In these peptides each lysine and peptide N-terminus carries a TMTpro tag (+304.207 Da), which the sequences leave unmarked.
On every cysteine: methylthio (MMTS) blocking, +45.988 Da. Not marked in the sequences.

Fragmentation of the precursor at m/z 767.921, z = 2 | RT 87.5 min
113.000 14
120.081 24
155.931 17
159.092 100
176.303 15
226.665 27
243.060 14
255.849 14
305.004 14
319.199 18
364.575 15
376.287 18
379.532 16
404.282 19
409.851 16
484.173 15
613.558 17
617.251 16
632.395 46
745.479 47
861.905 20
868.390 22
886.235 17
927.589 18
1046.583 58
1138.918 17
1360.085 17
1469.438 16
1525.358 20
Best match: VIDLWDLAQSA
ID confidence: tentative, 60%
Could also be: none in contention
Peak assignments:
ion	m/z
immonium W	159.09
a1	376.29
b1	404.28
b3	632.40
b4	745.48
b6	1046.58

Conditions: The sample under study is from Homo sapiens. For digestion, trypsin was used. Spectra were acquired by HCD fragmentation; the instrument was Orbitrap Exploris 480.